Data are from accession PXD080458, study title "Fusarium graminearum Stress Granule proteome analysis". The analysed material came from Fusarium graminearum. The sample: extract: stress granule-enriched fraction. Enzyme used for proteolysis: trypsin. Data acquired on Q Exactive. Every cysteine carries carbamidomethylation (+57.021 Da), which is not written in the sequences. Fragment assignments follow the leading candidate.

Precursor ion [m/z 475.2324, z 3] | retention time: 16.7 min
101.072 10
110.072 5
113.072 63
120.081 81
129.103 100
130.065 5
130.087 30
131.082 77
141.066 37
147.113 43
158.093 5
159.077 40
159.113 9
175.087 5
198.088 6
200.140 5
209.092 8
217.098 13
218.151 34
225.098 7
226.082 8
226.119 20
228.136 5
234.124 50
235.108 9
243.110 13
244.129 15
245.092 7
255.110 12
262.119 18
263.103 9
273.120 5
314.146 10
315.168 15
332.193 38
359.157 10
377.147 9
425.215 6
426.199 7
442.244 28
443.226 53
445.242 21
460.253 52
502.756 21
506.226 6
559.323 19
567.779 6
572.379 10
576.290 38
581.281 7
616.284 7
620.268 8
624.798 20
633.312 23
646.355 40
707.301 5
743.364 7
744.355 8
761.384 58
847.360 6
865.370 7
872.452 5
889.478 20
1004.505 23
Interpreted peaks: y1 147.113, y2 218.151, y3 332.193, y4 460.253, y5 559.323, y6 646.355, y7 761.384, y8 889.478, y8(2+) 445.242, y9 1004.505, y9(2+) 502.756, y10(2+) 576.290, y11(2+) 633.312, b2 159.077, b3 273.120, b8 865.370, y1-H2O 129.103, y1-NH3 130.087, y2-H2O 200.140, y3-NH3 315.168, y4-H2O 442.244, y4-NH3 443.226, y7-H2O 743.364, y7-NH3 744.355, y8-NH3 872.452, y10-NH3(2+) 567.779, y11-NH3(2+) 624.798, b2-H2O 141.066, b3-H2O 255.110, b8-H2O 847.360, a2 131.082, int VQ 228.136, int NF-CO 234.124, int FD-CO 235.108, int QN 243.110, int DK 244.129, int NF 262.119, int FD 263.103, int QNA 314.146, int DKD 359.157, int NFD 377.147, int FDKD 506.226, Q immonium 101.072, F immonium 120.081
Hits:
#1 GTNFDKDSVQNAK - 99%
Modifications: none
Molecular formula: C59H94N18O23
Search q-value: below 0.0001
From protein: Phospho-2-dehydro-3-deoxyheptonate aldolase (FUG_LOCUS829, A0A4E9D1C3)
Position in protein: 240-252
Taxon: Gibberella zeae
Neutral mass: 1422.675 Da
Order taken from the database: G1-T2